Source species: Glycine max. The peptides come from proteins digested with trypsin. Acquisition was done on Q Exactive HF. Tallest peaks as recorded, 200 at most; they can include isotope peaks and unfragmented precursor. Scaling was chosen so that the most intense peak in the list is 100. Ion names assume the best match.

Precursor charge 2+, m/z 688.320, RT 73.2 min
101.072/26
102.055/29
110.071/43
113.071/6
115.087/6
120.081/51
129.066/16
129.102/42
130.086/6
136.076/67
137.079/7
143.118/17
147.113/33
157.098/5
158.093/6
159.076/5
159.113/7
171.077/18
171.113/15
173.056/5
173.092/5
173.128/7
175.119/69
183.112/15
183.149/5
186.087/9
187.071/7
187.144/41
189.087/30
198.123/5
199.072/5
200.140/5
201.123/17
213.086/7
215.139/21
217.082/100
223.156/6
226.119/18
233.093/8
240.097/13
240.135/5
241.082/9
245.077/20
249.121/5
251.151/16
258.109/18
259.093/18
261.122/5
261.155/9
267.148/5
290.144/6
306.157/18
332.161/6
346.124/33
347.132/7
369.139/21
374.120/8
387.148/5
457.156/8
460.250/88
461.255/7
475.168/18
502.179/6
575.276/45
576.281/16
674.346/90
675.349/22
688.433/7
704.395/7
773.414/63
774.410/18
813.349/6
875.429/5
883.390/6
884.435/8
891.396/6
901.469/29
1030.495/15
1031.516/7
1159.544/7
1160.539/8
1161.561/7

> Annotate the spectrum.
217.082 [b2] | 674.346 [y6] | 460.250 [y4] | 175.119 [y1] | 773.414 [y7] | 575.276 [y5] | 346.124 [b3] | 189.087 [a2] | 102.055 [imm(E)] | 901.469 [y8] | 101.072 [imm(Q)] | 675.349 [y6+i] | 369.139 [internal EEQ-H2O] | 245.077 [internal DE] | 774.410 [y7+i] | 259.093 [internal EE] | 258.109 [internal EQ] | 475.168 [b4] | 143.118 [internal GL-CO] | 576.281 [y5+i] | 171.113 [internal GL] | 240.097 [internal EQ-H2O] | 241.082 [internal EE-H2O] | 457.156 [b4-H2O] | 374.120 [internal DEE] | 461.255 [y4+i] | 158.093 [y1-NH3] | 290.144 [y2] | 502.179 [internal DEEQ] | 173.056 [internal DG] | 387.148 [internal EEQ] | 199.072 [b2-H2O]

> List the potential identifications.
TDEEQVVDGLDR [0.99]

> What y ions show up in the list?
y1, y2, y4, y5, y6, y7 and y8.

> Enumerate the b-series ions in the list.
b2, b3 and b4.